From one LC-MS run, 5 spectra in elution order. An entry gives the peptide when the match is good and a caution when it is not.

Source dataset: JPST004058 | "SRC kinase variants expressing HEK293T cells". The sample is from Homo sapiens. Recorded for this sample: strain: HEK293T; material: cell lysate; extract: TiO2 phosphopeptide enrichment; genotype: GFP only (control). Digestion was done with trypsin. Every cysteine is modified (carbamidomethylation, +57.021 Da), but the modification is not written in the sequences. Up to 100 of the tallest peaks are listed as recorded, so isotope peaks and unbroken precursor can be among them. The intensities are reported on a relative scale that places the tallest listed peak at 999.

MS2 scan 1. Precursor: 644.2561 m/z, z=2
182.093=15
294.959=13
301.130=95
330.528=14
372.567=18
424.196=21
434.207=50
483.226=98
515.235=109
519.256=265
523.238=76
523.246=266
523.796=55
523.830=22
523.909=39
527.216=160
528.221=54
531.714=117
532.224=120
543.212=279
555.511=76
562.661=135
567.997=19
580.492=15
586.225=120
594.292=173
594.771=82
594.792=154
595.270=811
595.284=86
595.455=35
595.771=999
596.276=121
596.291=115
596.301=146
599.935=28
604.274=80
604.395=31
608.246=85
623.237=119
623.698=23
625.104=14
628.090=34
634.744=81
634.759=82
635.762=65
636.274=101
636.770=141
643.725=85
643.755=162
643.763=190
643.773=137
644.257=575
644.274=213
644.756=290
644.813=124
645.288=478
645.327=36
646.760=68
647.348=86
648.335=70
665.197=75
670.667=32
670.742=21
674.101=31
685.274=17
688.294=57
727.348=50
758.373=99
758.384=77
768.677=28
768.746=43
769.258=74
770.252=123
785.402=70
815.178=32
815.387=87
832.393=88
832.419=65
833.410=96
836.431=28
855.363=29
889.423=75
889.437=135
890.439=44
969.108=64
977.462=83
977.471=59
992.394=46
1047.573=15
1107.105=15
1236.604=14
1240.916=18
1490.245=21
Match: SGSS(+79.97)GGQQPSGMK
Match probability: 0.50
Alternatives: SGS(+79.97)SGGQQPSGMK [0.45]; S(+79.97)GSSGGQQPSGMK [0.05]
From protein: MICOS complex subunit MIC25 (CHCHD6, Q9BRQ6); Position in protein: 72-84; Neutral mass: 1286.498 Da
Peak identities (top candidate):
- precursor-H3PO4++ iso1, 595.771
- precursor-H3PO4++, 595.270
- precursor++, 644.257
- precursor++ iso1, 644.756
- b7-H3PO4, 543.212
- y5, 519.256
- precursor-H3PO4++ iso2, 596.276
- y8, 832.393
- y8-NH3, 815.387
- y11-H3PO4++, 523.238
- y9, 889.423
- b8, 769.258
- b10-H3PO4, 855.363

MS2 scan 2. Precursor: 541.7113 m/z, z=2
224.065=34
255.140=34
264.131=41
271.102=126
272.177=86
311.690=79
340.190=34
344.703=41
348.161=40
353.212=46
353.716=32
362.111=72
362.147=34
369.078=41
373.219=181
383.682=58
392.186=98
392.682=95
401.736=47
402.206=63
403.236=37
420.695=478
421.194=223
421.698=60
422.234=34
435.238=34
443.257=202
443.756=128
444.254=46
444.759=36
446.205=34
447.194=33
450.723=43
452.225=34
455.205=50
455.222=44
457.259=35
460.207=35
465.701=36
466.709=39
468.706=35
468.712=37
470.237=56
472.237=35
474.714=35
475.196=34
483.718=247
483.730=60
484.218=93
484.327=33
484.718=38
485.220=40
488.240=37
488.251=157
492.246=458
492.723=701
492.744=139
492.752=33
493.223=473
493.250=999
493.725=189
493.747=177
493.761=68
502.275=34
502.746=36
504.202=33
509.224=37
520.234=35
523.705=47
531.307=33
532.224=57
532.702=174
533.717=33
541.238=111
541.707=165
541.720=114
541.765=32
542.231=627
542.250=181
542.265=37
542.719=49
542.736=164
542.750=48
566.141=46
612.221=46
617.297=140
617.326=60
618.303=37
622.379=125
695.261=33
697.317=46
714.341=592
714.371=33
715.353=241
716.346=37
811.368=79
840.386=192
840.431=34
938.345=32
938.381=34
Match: GSGS(+79.97)PEDTPR
Match probability: 0.99
Theoretical neutral mass: 1081.4077 Da; From protein: Dedicator of cytokinesis protein 6 (DOCK6, Q96HP0); Position in protein: 175-184; Neutral mass: 1081.408 Da
Peak identities:
- precursor-H3PO4++, 492.723
- y6, 714.341
- y8-H3PO4++, 420.695
- precursor-H3PO4++ iso1, 493.223
- y8-H3PO4++ iso1, 421.194
- y8-H3PO4, 840.386
- precursor-H3PO4++ iso2, 493.725
- y3, 373.219
- precursor-H2O++, 532.702
- precursor++, 541.707
- y4, 488.251
- y5, 617.297
- b4-H3PO4, 271.102
- y7-H3PO4++, 392.186
- y2, 272.177
- y8-H3PO4++ iso2, 421.698
- y4-H2O, 470.237
- b7-H3PO4, 612.221
- y6-NH3, 697.317
- b4, 369.078
- y5 iso1, 618.303
- y2-NH3, 255.140
- y9-H2O++, 504.202
- y8, 938.345

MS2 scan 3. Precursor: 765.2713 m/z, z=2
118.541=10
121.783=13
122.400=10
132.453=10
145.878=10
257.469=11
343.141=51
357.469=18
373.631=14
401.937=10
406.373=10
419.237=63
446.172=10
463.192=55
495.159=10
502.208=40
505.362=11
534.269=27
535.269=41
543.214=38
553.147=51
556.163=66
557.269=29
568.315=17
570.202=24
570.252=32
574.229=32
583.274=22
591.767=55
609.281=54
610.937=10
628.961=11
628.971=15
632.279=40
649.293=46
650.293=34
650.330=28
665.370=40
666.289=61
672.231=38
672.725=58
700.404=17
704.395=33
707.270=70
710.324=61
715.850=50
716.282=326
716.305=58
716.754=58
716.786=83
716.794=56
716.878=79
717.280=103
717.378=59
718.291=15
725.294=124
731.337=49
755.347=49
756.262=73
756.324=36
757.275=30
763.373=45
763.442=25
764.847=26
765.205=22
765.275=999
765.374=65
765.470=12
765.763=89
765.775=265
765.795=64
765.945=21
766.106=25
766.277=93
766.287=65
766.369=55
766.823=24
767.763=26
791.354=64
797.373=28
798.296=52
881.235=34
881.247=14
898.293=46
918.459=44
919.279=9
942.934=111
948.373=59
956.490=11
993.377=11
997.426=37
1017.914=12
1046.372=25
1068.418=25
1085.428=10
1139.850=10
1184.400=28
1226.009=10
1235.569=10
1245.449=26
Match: VSCHDS(+79.97)DDDIMR
Match probability: 0.75
Neutral mass: 1528.528 Da
Peak identities:
- precursor++, 765.275
- precursor-H3PO4++, 716.282
- precursor-H3PO4++ iso1, 716.786
- precursor-H2O++, 756.262
- b9++, 556.163
- y3, 419.237
- y8-H3PO4, 948.373
- y5, 649.293
- b8-H3PO4, 898.293
- y5-NH3, 632.279
- y9-H3PO4++, 543.214
- y10++, 672.231
- y5 iso1, 650.293
- y4, 534.269
- y10-H3PO4, 1245.449
- b7, 881.247
- y9-H3PO4, 1085.428

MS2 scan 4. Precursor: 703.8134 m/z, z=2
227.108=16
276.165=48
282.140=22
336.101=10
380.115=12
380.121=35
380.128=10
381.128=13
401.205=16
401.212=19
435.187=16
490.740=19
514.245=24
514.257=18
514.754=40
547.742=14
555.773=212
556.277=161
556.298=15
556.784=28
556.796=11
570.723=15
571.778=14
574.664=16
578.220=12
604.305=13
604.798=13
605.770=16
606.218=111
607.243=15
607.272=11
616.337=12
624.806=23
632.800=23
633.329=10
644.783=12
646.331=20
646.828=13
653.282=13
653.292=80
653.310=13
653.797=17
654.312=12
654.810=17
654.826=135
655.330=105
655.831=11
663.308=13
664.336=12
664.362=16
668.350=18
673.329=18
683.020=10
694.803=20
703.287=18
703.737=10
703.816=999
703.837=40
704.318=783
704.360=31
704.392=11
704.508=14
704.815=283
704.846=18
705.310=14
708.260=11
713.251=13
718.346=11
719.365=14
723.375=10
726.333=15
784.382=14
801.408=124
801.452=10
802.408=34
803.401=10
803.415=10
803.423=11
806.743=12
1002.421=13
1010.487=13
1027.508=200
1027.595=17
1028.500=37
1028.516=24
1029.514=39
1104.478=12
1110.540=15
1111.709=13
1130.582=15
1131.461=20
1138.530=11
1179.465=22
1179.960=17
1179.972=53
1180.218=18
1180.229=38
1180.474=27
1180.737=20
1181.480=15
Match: TPT(+79.97)PEPAEVETR
Match probability: 0.98
Theoretical neutral mass: 1405.6126 Da; From protein: Nuclear receptor-binding protein (NRBP1, Q9UHY1); Position in protein: 431-442; Neutral mass: 1405.612 Da
Peak identities:
- precursor++, 703.816
- precursor++ iso1, 704.318
- y10-H3PO4++, 555.773
- y9, 1027.508
- y10-H3PO4++ iso1, 556.277
- precursor-H3PO4++, 654.826
- y7, 801.408
- b5, 606.218
- precursor-H3PO4++ iso1, 655.330
- y11++, 653.292
- y2, 276.165
- b3, 380.121
- y7 iso1, 802.408
- y9 iso1, 1028.516
- b3-H3PO4, 282.140
- b10, 1131.461
- precursor-H2O++, 694.803
- y7++, 401.212
- y9++, 514.257
- y11++ iso1, 653.797
- y10-H3PO4, 1110.540
- y7-NH3, 784.382
- y9-NH3, 1010.487
- y11-H3PO4++, 604.305
- b9, 1002.421
- y11-NH3++, 644.783
- a5, 578.220
- precursor-H3PO4++ iso2, 655.831
- y5, 633.329
- y7 iso2, 803.415

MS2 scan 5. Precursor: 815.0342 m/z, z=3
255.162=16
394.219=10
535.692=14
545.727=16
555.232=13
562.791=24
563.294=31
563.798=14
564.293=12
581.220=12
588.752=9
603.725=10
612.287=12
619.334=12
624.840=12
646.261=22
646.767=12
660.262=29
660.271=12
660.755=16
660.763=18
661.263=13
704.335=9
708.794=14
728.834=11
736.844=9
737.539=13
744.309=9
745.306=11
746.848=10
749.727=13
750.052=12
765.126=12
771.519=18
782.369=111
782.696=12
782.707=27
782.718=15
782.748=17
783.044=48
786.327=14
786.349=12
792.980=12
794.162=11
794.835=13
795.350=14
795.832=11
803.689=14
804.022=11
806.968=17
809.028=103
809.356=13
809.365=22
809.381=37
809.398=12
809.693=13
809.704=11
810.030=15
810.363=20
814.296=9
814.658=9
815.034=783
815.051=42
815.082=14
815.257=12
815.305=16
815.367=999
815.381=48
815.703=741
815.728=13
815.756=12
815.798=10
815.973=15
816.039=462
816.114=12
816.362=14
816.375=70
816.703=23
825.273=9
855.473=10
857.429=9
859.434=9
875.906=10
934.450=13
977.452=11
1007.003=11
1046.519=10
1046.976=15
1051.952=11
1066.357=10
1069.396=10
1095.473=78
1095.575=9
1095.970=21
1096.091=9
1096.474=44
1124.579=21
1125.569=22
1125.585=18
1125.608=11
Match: RPAS(+79.97)PSS(+79.97)PEHLPATPAESPAQR
Match probability: 0.55
Alternatives: RPAS(+79.97)PS(+79.97)SPEHLPATPAESPAQR [0.20]; RPASPS(+79.97)S(+79.97)PEHLPATPAESPAQR [0.10]
From protein: Sin3 histone deacetylase corepressor complex component SDS3 (SUDS3, Q9H7L9); Position in protein: 231-252; Neutral mass: 2442.081 Da
Peak identities (top candidate):
- precursor+++, 815.034
- precursor-H3PO4+++, 782.369
- precursor-H2O+++, 809.028
- y20++, 1095.473
- precursor-H3PO4+++ iso2, 783.044
- y20++ iso2, 1096.474
- y11++ iso1, 563.294
- b11++, 660.262
- precursor-H3PO4+++ iso1, 782.707
- y11++, 562.791
- precursor-H2O+++ iso1, 809.365
- y20++ iso1, 1095.970
- y11, 1124.579
- b11++ iso1, 660.763
- y11 iso1, 1125.585
- precursor-H2O+++ iso3, 810.030
- y11++ iso2, 563.798
- b14-NH3++, 786.327
- b12++, 708.794
- b14++, 794.835
- precursor-H2O+++ iso1, 809.356
- b11++ iso2, 661.263
- precursor-H2O+++ iso2, 809.693
- y12++, 619.334
- b7-H3PO4, 745.306
- b9, 1069.396
- b10++, 603.725
- y16-NH3++, 875.906
- b4-H3PO4, 394.219
- b13++, 744.309
- b7-H2O, 825.273